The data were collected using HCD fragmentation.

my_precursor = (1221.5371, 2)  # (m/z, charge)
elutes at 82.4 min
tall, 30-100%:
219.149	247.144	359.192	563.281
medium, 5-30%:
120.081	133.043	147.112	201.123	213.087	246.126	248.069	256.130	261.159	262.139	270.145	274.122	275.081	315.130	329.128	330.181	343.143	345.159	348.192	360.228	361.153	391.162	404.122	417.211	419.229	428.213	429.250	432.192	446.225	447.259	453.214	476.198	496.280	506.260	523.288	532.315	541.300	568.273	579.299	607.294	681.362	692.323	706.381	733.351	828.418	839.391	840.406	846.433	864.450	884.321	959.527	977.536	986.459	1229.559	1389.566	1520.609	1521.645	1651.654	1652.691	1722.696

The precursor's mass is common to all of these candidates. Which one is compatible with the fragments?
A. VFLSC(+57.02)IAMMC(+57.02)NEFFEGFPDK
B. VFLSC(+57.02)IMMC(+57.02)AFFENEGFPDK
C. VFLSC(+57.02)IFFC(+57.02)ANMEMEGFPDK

A. Matching b and y ions: 16 for A, 12 for B and 11 for C.

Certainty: confident, 99%
Peak assignments: y(1) = 147.112, y(2) = 262.139, y(3) = 359.192, y(4) = 506.260, y(5) = 563.281, y(6) = 692.323, y(7) = 839.391, y(8) = 986.459, y(11) = 1389.566, y(12) = 1520.609, y(13) = 1651.654, y(14) = 1722.696, b(2) = 247.144, b(3) = 360.228, b(4) = 447.259, b(5) = 607.294, b(4)-H2O = 429.250, a(2) = 219.149, a(5) = 579.299, LS internal = 201.123, PD internal = 213.087, C(+57.02)I-CO internal = 246.126, SC(+57.02) internal = 248.069, FL internal = 261.159, C(+57.02)I internal = 274.122, C(+57.02)N internal = 275.081, FLS-H2O internal = 330.181, LSC(+57.02)-H2O internal = 343.143, C(+57.02)IA internal = 345.159, FLS internal = 348.192, LSC(+57.02) internal = 361.153, NEF internal = 391.162, C(+57.02)NE internal = 404.122, SC(+57.02)IA internal = 432.192, C(+57.02)IAM internal = 476.198, immonium F = 120.081, immonium C(cam) = 133.043